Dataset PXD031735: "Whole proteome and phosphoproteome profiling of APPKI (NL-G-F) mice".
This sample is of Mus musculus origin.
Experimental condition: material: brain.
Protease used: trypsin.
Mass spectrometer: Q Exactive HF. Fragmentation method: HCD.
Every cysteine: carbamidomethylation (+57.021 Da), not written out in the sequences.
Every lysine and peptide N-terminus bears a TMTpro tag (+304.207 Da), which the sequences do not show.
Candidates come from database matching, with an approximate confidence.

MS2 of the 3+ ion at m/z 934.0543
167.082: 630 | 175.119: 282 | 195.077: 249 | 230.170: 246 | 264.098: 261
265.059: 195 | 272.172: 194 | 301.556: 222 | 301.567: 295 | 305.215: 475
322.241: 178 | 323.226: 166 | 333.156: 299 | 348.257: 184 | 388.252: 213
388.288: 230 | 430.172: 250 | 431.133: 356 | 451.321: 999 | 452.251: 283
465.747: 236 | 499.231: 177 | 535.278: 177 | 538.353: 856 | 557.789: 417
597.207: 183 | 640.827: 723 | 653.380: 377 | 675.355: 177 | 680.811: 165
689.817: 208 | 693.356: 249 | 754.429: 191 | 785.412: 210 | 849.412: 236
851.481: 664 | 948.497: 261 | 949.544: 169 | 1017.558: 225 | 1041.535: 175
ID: M(+15.99)GPSSS(+79.97)PIPS(+79.97)PS(+79.97)PS(+79.97)PTDSK [75%]; M(+15.99)GPSS(+79.97)SPIPS(+79.97)PS(+79.97)PS(+79.97)PTDSK [15%]
Protein: Protein kinase C gamma type (Prkcg, P63318)
Protein positions: 317-335
Organism: Mus musculus
Observed mass: 2799.141 Da
Fragment ions (top candidate):
y1	451.321
y2	538.353
y5	851.481
whole tag	305.215
y3	653.380
b1	452.251
b4	693.356
b6-H3PO4	849.412
y7-H3PO4	1017.558
y4	754.429